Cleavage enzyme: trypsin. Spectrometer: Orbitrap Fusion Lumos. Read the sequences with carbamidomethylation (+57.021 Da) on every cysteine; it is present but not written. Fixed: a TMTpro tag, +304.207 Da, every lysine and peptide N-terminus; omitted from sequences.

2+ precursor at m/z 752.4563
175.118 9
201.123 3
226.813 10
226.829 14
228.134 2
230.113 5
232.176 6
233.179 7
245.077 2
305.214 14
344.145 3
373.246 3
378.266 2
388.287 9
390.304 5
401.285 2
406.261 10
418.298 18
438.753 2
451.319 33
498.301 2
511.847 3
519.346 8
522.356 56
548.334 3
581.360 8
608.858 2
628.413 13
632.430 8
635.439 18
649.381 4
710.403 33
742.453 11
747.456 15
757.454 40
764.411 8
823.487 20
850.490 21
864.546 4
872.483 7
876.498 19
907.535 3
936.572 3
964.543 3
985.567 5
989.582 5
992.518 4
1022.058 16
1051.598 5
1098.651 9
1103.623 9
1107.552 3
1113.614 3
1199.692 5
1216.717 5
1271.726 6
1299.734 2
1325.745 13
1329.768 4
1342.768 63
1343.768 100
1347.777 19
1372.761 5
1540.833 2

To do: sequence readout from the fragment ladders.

Precursor m/z 752.4563, charge 2+, neutral mass 1502.898 Da.

From a start of water plus a proton (19.018), the y ions read from the C-terminal end:
y1 175.118: +156.100 = R
y3 401.285: +226.167 = tentatively L/I + L/I
y5 628.413: +227.128 = a mass that would fit A + R, or L/I + N, or Q + V
y6 757.454: +129.041 = E
y7 872.483: +115.029 = D
y8 985.567: +113.084 = L/I
y9 1098.651: +113.084 = L/I
Subtracting the last y ion from MH+: 405.25 = T with the terminal +304.21

b-ion series, N-terminus onward, starting at 1.007 (a proton):
b1 406.261: +405.254 = T with the terminal +304.21
b2 519.346: +113.085 = L/I
b3 632.430: +113.084 = L/I
b4 747.456: +115.026 = D
b5 876.498: +129.042 = E
b6 989.582: +113.084 = L/I
b7 1103.623: +114.041 = N
b8 1216.717: +113.094 = L/I
Interval from the last b ion to the full peptide (MH+ less H2O): 269.18 = a mass that would fit L/I + R

From b 1216.717, y 175.118 and the neutral mass: 113.08 = L/I

Matched to TLIDELNLLR, 1502.899 Da calc. These steps cannot tell L from I.

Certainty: 0.99
Peak assignments: y1 = 175.118, tag ion = 305.214, a1 = 378.266, y3 = 401.285, b1 = 406.261, y4-17 = 498.301, b2 = 519.346, y5 = 628.413, b3 = 632.430, b4 = 747.456, y6 = 757.454, y7 = 872.483, b5 = 876.498, y8 = 985.567, b6 = 989.582, y9 = 1098.651, b7 = 1103.623, b8-17 = 1199.692, b8 = 1216.717
Looks chimeric with: IYELLDKTDIDDVTQLAK [z=4] - y1 = 451.319, y2 = 522.356, b2 = 581.360, y3 = 635.439, b3 = 710.403, b4 = 823.487, y5 = 864.546, b5 = 936.572, b6 = 1051.598